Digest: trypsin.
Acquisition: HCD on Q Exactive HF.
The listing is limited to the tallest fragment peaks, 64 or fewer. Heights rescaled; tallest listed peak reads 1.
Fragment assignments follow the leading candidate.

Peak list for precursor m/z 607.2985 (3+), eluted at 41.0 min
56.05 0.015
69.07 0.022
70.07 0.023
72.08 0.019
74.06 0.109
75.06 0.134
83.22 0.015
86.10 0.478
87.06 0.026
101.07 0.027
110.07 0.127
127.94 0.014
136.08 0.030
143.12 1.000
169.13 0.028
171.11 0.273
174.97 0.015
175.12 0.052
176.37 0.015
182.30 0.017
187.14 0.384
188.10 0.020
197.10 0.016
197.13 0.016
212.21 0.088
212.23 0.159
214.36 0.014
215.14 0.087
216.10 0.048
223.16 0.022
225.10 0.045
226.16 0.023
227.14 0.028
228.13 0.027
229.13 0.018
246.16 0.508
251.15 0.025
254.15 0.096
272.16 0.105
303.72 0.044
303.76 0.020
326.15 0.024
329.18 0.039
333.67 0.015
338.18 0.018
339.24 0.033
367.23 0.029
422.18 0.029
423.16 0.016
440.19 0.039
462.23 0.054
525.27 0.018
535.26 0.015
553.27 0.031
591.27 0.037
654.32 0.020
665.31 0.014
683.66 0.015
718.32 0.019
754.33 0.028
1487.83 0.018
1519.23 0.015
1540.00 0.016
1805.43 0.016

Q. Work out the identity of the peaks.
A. 175.12: y1 +R; 246.16: y2 +A; 462.23: y4 +TD; 591.27: y5 +E; 754.33: y6 +Y; 718.32: y12 2+; 171.11: b2 +GI; 272.16: b3 +T; 229.13: y2-NH3; 254.15: b3-H2O; 367.23: b4-H2O; 143.12: a2; 187.14: internal IT-CO; 188.10: internal NT-CO; 197.10: internal SH-CO; 197.13: internal IT-H2O; 215.14: internal IT; 216.10: internal NT; 223.16: internal HI-CO; 225.10: internal SH; 228.13: internal IN; 251.15: internal HI; 326.15: internal TSH; 329.18: internal TIN; 338.18: internal SHI; 440.19: internal NTSH; 74.06: imm(T); 86.10: imm(L/I); 87.06: imm(N); 110.07: imm(H); 136.08: imm(Y)

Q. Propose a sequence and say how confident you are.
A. GITINTSHIEYETDAR
ID confidence: very high, 99%
Next best: none

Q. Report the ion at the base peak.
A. The peak at m/z 143.12 comes from a2, that is, the first 2 residues (GI), charge 1+, minus CO.

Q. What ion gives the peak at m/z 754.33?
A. That peak, m/z 754.33, is y6: the last 6 residues (YETDAR), charge 1+.

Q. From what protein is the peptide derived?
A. Elongation factor Tu (tuf, A0A3F3H228), residues 60 to 75.